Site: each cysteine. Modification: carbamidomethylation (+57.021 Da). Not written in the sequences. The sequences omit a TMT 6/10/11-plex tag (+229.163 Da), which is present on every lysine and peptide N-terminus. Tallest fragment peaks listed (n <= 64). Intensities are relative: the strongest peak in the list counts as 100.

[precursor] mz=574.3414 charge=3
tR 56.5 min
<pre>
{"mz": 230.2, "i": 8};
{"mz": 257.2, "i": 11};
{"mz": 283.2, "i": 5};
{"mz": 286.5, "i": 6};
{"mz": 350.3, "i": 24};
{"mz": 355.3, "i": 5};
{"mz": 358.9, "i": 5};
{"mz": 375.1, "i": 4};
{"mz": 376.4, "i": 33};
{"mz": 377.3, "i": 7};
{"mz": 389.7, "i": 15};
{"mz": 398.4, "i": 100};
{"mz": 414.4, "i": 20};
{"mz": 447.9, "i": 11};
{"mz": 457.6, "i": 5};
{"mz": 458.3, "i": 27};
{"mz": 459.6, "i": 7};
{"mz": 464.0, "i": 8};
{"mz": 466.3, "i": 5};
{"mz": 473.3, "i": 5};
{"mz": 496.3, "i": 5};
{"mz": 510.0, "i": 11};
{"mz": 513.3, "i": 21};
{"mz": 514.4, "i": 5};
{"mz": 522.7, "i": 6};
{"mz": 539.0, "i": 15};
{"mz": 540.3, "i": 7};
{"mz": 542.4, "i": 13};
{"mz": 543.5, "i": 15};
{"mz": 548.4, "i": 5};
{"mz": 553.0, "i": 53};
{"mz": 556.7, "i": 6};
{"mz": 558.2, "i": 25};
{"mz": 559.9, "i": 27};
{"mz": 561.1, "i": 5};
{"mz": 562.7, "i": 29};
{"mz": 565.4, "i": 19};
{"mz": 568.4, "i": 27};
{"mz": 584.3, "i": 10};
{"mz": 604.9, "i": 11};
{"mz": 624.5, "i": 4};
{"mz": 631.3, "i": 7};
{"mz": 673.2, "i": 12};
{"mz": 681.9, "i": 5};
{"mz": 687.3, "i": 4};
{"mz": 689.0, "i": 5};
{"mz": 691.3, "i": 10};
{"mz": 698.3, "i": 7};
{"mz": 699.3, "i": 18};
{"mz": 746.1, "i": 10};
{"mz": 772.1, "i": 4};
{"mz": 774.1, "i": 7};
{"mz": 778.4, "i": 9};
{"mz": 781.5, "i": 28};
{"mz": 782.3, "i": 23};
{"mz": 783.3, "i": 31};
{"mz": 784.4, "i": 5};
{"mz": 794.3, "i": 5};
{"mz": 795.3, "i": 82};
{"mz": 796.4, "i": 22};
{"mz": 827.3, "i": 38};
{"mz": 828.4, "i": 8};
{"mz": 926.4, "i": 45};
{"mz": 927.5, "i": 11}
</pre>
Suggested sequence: DLLQQVPNAHK 0.99
PTMs: only the fixed ones
Monoisotopic mass: 1720.0037 Da
Matched intensity: 53%
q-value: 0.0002
Organism: Homo sapiens
Precursor neutral mass: 1720.002 Da
Peak annotations: 398.4 = y5²⁺ | 795.3 = y5 | 926.4 = b6 | 827.3 = b5 | 376.4 = y1 | 568.4 = prec-H2O³⁺ | 458.3 = b2 | 796.4 = y5 M+1 | 513.3 = y2 | 414.4 = b5²⁺ | 699.3 = b4 | 673.2 = b10²⁺ | 257.2 = y2²⁺ | 604.9 = b9²⁺ | 447.9 = y6²⁺ | 927.5 = b6 M+1 | 584.3 = y3 | 464.0 = b6²⁺ | 828.4 = b5 M+1 | 698.3 = y4 | 377.3 = y1 M+1 | 689.0 = y10²⁺ | 514.4 = y2 M+1

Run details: Sample organism: Homo sapiens. Experimental condition: run type: fraction series; material: hiPSC-derived pancreatic endocrine cells and adult pancreatic islets (mixed in TMT pool); extract: basic pH reversed-phase peptide fraction. enzyme=trypsin. MS2 spectra: CID, acquired on Orbitrap Fusion. Low-resolution MS/MS; allow 0.5 m/z on fragment masses.